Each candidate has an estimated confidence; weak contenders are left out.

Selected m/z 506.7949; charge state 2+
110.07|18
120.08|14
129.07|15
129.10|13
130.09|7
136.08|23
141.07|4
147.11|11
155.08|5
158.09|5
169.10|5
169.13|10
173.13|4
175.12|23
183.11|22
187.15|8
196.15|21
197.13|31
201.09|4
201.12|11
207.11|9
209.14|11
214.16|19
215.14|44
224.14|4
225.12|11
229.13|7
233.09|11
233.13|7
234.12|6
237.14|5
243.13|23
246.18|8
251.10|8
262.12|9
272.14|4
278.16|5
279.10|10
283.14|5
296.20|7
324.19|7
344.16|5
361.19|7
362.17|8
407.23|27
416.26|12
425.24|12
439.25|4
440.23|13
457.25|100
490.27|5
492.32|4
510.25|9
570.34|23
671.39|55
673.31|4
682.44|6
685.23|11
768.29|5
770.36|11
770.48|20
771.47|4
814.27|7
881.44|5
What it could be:
  ELVTLPANR 0.99
Modifications: none; Chemical formula: C44H77N13O14; Backbone bonds with an ion: 5 of 8; Protein: Aminopeptidase O (AOPEP, Q8N6M6); Position in protein: 190-198
Ions assigned: {"158.09": "y1-NH3", "175.12": "y1", "215.14": "a2", "225.12": "b2-H2O", "229.13": "y4++", "243.13": "b2", "272.14": "y2-NH3", "283.14": "PAN internal", "324.19": "b3-H2O", "425.24": "b4-H2O", "440.23": "y4-NH3", "457.25": "y4", "570.34": "y5", "671.39": "y6"}

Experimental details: The sample under study is from Homo sapiens. The proteins underwent trypsin digestion. Fragmentation by HCD.